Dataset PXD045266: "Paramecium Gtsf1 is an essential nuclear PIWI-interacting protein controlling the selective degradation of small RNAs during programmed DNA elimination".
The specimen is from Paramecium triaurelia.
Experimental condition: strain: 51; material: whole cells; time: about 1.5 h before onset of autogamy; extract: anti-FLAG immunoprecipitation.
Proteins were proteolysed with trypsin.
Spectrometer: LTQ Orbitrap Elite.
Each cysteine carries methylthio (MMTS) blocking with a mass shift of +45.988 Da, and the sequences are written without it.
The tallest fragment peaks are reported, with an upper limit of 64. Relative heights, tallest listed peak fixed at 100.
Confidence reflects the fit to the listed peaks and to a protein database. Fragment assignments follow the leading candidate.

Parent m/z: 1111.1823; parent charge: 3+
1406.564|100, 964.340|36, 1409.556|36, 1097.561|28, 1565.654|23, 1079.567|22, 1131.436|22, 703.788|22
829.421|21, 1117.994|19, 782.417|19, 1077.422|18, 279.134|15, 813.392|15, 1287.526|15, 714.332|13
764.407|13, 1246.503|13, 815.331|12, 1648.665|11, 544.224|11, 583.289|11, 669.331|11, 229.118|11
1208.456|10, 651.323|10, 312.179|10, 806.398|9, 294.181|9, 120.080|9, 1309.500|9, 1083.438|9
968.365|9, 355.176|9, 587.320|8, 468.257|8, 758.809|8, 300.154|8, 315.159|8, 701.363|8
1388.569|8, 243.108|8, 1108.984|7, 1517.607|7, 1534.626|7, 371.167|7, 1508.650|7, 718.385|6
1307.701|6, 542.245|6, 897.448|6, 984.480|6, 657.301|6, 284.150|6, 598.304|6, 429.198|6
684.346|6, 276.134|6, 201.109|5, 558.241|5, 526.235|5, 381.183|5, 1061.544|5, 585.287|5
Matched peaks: y4 at 542.25 | y7 at 815.33 | y8 at 964.34 | y9 at 1077.42 | y10 at 1208.46 | y11 at 1309.50 | y12 at 1406.56 | y12^2 at 703.79 | y13 at 1534.63 | y14 at 1648.67 | y19^2 at 1117.99 | b6 at 598.30 | b7 at 669.33 | b8 at 782.42 | b9 at 897.45 | b10 at 984.48 | b11 at 1097.56 | b13 at 1307.70 | y12-H2O at 1388.57 | y13-NH3 at 1517.61 | y13-H2O^2 at 758.81 | y19-H2O^2 at 1108.98 | b7-H2O at 651.32 | b8-H2O at 764.41 | b11-H2O at 1079.57 | internal ID at 229.12 | internal QN at 243.11 | internal FQ at 276.13 | internal AID at 300.15 | internal PWA at 355.18 | internal QNQ at 371.17 | internal PWAI at 468.26 | internal PWAID at 583.29 | internal PLTFQ at 587.32 | internal PLTFQN at 701.36 | imm F at 120.08
Plausible peptides:
- VGGTPWAIDSLPLTFQNQPTMICGTDCFVK	0.99
Modified residues: only the fixed ones
Elemental formula: C147H227N35O43S5
Bonds covered: 16 of 29
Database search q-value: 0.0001
Protein: Uncharacterized protein (POCTA_138.1.T0710179, A0A8S1VPL6)
Location: 517-546
Observed mass: 3330.525 Da
Stretches of unproven order: V1-W6, P12-L13, T14-Q16, G24-D26, C27-K30